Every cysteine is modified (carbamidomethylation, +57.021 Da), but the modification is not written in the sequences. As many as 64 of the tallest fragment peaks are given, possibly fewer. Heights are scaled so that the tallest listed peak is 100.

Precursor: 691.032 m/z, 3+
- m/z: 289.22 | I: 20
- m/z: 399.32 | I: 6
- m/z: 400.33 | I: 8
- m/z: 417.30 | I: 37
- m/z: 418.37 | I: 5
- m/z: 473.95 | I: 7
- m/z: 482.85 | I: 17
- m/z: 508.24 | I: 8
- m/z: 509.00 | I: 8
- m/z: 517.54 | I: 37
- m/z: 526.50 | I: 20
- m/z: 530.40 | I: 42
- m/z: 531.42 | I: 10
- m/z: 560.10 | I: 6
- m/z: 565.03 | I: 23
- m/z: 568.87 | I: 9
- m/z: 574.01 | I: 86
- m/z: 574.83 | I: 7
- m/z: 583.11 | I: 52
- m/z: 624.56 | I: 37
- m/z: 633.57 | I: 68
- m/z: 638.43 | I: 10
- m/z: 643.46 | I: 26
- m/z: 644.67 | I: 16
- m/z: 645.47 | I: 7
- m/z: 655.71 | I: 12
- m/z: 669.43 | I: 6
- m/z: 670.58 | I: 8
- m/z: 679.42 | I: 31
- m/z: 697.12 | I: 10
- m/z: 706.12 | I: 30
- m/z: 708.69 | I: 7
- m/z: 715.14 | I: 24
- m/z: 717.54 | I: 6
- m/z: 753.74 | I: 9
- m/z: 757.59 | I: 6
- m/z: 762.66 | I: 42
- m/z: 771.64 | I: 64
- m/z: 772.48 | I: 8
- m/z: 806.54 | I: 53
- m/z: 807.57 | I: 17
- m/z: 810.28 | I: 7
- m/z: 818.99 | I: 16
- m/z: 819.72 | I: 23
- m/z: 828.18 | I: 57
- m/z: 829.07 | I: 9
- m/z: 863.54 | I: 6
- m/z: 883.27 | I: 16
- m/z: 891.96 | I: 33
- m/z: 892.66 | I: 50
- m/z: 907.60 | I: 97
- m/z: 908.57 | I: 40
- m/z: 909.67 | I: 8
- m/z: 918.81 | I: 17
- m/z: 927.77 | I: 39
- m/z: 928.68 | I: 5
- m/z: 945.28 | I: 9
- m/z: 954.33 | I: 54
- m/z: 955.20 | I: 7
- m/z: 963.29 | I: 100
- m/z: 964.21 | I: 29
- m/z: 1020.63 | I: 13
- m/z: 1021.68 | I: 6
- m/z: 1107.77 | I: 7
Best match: SIGHQDPGATSITYLIQAAK, 0.99
Formula: C91H147N25O30
Calculated monoisotopic mass: 2070.0746 Da
Observed mass: 2070.074 Da
Order not fixed by the main ion series: S1-D6, P7-A9
Annotated peaks:
ion	m/z
y3	289.22
y4-H2O	399.32
y4-NH3	400.33
y4	417.30
y4 isotope	418.37
b10-H2O 2+	473.95
b10 2+	482.85
b11 2+	526.50
y5	530.40
y5 isotope	531.42
b12-H2O 2+	574.01
b12 2+	583.11
y18 3+ or b13-H2O 2+	624.56
b13 2+	633.57
b6	638.43
y6	643.46
b14-H2O 2+	706.12
b14 2+	715.14
y14 2+	717.54
b15 2+	771.64
y7	806.54
y7 isotope	807.57
b16-H2O 2+	818.99
b16 2+	828.18
b9	863.54
b17 2+	891.96
y8	907.60
y8 isotope	908.57
b18 2+	927.77
b19 2+	963.29
y9	1020.63
y9 isotope	1021.68
y10	1107.77

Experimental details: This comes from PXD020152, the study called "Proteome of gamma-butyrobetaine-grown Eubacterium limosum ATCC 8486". The specimen is from Eubacterium limosum. Sample details: strain: ATCC 8486; genome: CP019962.1; material: cells; treatment: gamma-butyrobetaine as growth substrate; dose: 50 mM; medium: defined anaerobic low salt medium. enzyme=trypsin. Spectra were acquired on Orbitrap Fusion. Fragment m/z values are accurate only to about 0.5.